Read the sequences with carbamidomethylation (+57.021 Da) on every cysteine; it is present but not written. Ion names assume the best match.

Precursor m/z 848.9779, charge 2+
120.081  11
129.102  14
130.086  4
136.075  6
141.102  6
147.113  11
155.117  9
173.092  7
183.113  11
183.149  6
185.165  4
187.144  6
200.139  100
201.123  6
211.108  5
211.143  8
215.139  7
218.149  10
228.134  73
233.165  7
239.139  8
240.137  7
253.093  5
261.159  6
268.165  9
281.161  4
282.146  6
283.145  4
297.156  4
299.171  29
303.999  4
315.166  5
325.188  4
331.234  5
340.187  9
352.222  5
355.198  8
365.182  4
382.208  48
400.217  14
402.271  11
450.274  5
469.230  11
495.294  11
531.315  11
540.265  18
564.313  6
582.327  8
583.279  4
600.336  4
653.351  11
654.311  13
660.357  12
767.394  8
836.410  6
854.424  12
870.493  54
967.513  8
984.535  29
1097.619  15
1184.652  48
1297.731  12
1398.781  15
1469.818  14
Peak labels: 147.113 y1, 218.149 y2, 331.234 y3, 402.271 y4, 531.315 y5, 660.357 y6, 870.493 y8, 984.535 y9, 1097.619 y10, 1184.652 y11, 1297.731 y12, 1398.781 y13, 1469.818 y14, 228.134 b2, 299.171 b3, 400.217 b4, 600.336 b6, 129.102 y1-H2O, 130.086 y1-NH3, 201.123 y2-NH3, 967.513 y9-NH3, 211.108 b2-NH3, 281.161 b3-H2O, 282.146 b3-NH3, 382.208 b4-H2O, 495.294 b5-H2O, 582.327 b6-H2O, 200.139 a2, 173.092 internal AT, 183.149 internal PI-CO, 187.144 internal TI-CO, 211.143 internal PI, 215.139 internal TI, 297.156 internal SLN-H2O, 315.166 internal SLN, 325.188 internal LNP, 340.187 internal PIE, 469.230 internal PIEE, 540.265 internal PIEEA, 653.351 internal PIEEAI
Assignment: NIATISLNPIEEAIAK
Match confidence: 99%
Chemical formula: C75H129N19O25
Error: +0.3 ppm
Intensity explained: 80%
Bonds covered: 13 of 15
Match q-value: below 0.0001
Neutral mass: 1695.941 Da

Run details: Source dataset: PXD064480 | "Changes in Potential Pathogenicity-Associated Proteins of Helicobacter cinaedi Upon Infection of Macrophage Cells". Species: Helicobacter cinaedi CCUG 18818 = ATCC BAA-847. Conditions of this sample: strain: ATCC BAA-847. Protein cleavage by trypsin. Spectra were acquired on Q Exactive HF.